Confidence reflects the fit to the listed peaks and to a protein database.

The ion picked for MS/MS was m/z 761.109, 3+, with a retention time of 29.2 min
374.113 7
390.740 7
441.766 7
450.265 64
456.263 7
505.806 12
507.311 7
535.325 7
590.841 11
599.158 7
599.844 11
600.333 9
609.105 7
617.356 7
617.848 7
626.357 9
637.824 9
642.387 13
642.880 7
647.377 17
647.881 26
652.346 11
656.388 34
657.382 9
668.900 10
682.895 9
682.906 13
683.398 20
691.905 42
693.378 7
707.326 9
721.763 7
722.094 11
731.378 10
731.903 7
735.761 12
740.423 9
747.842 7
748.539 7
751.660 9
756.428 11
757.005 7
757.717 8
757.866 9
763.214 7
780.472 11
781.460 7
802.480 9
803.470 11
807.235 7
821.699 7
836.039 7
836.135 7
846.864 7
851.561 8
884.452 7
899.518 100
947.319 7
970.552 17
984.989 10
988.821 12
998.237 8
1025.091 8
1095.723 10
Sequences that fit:
1. RVKLESPTVSTLAPPSSGKLLT, fairly confident
Molecular formula: C101H177N27O32
Matched intensity: 50%
Bonds covered: 7 of 21
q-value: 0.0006
Organism: Mus musculus
Stretches of unproven order: R1-T8, S10-T11, P15-L20, L21-T22
Peaks accounted for: 802.480 is y8, 899.518 is y9, 450.265 is y9(2+), 970.552 is y10, 456.263 is b8(2+), 505.806 is b9(2+), 599.844 is b11(2+), 656.388 is b12(2+), 691.905 is b13(2+), 740.423 is b14(2+), 1025.091 is b20(2+), 590.841 is b11-H2O(2+), 647.377 is b12-H2O(2+), 647.881 is b12-NH3(2+), 682.895 is b13-H2O(2+), 683.398 is b13-NH3(2+), 731.903 is b14-NH3(2+)

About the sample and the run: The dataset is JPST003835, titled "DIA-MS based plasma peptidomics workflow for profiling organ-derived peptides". The sample under study is from Mus musculus. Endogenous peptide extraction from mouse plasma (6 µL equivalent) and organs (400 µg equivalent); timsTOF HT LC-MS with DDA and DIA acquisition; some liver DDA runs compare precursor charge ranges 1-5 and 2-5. No protease digestion was performed before the peptides were measured. Run on timsTOF HT.